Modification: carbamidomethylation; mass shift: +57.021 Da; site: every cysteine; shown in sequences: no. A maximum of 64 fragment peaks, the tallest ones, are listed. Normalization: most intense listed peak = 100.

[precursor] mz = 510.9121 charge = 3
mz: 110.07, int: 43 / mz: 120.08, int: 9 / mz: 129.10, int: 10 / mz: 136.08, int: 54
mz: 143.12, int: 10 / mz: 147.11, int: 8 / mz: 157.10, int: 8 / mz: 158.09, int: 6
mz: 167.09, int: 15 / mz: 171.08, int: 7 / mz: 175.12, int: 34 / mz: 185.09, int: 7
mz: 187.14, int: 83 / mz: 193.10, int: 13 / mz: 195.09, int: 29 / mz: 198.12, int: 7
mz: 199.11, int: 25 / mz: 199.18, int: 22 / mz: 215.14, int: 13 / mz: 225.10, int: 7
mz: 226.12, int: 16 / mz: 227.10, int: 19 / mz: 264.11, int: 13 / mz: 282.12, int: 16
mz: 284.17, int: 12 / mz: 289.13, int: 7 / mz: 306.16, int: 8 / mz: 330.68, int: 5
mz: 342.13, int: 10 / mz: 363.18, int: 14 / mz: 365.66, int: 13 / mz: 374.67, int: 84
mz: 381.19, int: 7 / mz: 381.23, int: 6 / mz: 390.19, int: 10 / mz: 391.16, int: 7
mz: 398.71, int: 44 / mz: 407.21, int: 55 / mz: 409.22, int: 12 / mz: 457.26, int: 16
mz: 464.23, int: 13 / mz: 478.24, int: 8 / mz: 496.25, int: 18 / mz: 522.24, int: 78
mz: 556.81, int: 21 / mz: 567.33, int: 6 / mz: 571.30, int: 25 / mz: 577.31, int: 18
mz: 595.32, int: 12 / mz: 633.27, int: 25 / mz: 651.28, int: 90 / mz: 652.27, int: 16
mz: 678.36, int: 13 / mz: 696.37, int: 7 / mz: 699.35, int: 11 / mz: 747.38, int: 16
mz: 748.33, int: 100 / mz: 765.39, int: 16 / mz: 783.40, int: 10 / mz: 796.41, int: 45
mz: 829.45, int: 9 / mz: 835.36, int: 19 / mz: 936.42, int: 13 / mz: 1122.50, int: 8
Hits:
1. TIGHSVTSPEDTMR 99%
Formula: C62H103N19O24S | Calculated mass: 1529.7144 Da | Explained intensity: 69% | Bond coverage: 11 of 13 | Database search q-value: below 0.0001 | Observed mass: 1529.714 Da
What each peak is: y1 = 175.12, y2 = 306.16, y3 = 407.21, y4 = 522.24, y5 = 651.28, y6 = 748.33, y6 2+ = 374.67, y7 = 835.36, y8 = 936.42, y10 = 1122.50, b2 = 215.14, b4 = 409.22, b5 = 496.25, b6 = 595.32, b7 = 696.37, b8 = 783.40, y1-NH3 = 158.09, y2-NH3 = 289.13, y5-H2O = 633.27, y6-H2O 2+ = 365.66, b5-H2O = 478.24, b6-H2O = 577.31, b7-H2O = 678.36, b8-H2O = 765.39, a2 = 187.14, a4 = 381.23, a6 = 567.33, int(SP-CO) = 157.10, int(GH-CO) = 167.09, int(SP) = 185.09, int(GH) = 195.09, int(PE-CO) = 199.11, int(HS) = 225.10, int(PE) = 227.10, int(GHS-H2O) = 264.11, int(GHS) = 282.12, int(PED) = 342.13, int(GHSV) = 381.19, immonium H = 110.07
Probable co-eluting peptide: LLPQNPANR (2+, m/z 511.79): y4 = 457.26, y5 = 571.30, y6 = 699.35, y7 = 796.41

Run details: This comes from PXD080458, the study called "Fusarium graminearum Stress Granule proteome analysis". This one is from Fusarium graminearum. Sample details: extract: stress granule-enriched fraction. Cleaved with trypsin. Acquisition instrument: Q Exactive.